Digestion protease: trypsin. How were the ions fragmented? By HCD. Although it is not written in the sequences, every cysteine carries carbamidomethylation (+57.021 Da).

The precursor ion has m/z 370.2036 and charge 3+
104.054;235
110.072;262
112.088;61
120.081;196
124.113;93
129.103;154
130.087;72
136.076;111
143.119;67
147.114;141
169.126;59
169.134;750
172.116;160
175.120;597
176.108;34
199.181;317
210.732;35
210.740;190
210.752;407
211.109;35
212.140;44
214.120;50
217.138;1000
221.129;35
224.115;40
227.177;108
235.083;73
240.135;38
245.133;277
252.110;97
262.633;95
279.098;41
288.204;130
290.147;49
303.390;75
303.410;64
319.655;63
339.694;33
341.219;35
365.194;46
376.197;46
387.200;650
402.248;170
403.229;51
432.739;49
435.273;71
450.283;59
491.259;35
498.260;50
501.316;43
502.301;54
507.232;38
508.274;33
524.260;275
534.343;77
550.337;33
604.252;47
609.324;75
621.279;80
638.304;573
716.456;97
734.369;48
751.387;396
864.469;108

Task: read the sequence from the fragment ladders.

A neutral mass of 1107.589 Da follows from the precursor at m/z 370.2036 with charge 3+.

y ladder, starting at 19.018 for water plus a proton, read from the C-terminus:
y1 175.120: +156.102 = R
y2 290.147: +115.027 = D
y3 387.200: +97.053 = P
y4 524.260: +137.060 = H
y5 638.304: +114.044 = N
y6 751.387: +113.083 = L/I
y7 864.469: +113.082 = L/I
Last y ion to MH+: 244.13 = possibly F + P, or L/I + M

What the steps support is [244.13]LLNHPDR; they leave the rest open. Any L could be I.

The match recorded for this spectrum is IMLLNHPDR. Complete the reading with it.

- IM: calculated 244.125, observed 244.13
Total: 1107.586 Da calculated, 1107.589 Da from the precursor.

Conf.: confident, 99%
Annotation: {"y1+": 175.120, "y2+": 290.147, "y3+": 387.200, "y4+": 524.260, "y4++": 262.633, "y5+": 638.304, "y5++": 319.655, "y6+": 751.387, "y6++": 376.197, "y7+": 864.469, "y7++": 432.739, "y8++": 498.260, "b2+": 245.133, "y4-NH3+": 507.232, "y5-NH3+": 621.279, "a2+": 217.138, "internal LL-CO": 199.181, "internal NH-CO": 224.115, "internal LL": 227.177, "internal NH": 252.110, "internal LLN": 341.219, "internal LNH": 365.194, "imm M": 104.054, "imm H": 110.072, "imm R-NH3": 112.088}